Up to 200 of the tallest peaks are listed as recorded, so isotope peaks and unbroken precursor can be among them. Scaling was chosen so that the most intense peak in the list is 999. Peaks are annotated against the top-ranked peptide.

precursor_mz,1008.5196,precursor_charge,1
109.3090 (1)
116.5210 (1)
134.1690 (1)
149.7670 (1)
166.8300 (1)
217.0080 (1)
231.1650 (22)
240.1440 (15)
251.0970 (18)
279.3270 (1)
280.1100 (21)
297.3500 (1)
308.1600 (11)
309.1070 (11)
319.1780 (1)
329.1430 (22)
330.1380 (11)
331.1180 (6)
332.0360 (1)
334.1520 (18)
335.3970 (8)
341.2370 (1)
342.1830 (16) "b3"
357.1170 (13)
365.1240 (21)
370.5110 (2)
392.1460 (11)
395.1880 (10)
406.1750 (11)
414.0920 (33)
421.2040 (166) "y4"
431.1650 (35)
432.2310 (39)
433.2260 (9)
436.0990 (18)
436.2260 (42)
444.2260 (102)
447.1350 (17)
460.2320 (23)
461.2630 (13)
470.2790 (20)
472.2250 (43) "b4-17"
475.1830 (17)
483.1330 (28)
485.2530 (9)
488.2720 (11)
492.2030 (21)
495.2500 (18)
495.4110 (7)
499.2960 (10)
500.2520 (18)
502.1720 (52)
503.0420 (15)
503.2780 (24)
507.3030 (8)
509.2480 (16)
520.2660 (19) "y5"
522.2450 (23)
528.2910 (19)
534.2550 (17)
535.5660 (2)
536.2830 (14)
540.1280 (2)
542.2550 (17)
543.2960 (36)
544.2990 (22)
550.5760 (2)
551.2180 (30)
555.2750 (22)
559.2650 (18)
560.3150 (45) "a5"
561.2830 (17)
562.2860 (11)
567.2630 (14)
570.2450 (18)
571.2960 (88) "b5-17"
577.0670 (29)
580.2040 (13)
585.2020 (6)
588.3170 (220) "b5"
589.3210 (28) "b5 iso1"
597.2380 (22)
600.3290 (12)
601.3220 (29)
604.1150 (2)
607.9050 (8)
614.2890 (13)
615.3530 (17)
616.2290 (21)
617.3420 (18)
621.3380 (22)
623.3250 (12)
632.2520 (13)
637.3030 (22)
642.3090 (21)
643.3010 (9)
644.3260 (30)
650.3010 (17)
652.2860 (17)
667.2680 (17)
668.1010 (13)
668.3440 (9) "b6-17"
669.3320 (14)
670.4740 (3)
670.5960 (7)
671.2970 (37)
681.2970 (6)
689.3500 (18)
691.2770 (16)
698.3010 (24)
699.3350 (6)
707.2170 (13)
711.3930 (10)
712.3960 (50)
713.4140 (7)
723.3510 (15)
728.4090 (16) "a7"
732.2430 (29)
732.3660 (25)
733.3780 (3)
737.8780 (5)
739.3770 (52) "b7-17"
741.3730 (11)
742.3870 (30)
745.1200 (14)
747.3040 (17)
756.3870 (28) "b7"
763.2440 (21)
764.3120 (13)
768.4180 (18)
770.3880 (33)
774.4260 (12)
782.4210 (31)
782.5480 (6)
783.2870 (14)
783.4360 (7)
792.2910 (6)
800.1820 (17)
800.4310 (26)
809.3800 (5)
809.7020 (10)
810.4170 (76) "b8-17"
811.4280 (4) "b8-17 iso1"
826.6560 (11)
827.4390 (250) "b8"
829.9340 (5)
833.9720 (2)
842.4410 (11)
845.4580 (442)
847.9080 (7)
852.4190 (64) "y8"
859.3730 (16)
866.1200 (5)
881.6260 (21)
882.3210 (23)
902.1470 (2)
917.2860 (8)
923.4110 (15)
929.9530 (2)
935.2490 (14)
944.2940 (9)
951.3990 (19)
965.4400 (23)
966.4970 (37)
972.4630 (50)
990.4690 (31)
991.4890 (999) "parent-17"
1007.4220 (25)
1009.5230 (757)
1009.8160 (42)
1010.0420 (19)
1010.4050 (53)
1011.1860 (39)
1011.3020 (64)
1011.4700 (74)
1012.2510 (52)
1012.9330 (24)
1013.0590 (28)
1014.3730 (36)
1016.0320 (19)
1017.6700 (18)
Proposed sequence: RQGFVPAAY
Confidence in the match: secure
Mods: none
Chemical formula: C47H69N13O12
Calculated monoisotopic mass: 1007.5189 Da
Precursor error: -6.5 ppm
Cleavages seen: 6 of 8
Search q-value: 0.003
Order taken from the database: Q2-G3, P6-A7

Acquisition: Origin (species): Homo sapiens. Conditions of this sample: material: pleural effusion cells; clinical group: epithelioid malignant pleural mesothelioma; extract: HLA class I peptides (W6/32 immunoprecipitation). No protease digestion was performed before the peptides were measured. Mass spectrometer: Bruker Daltonics timsTOF series.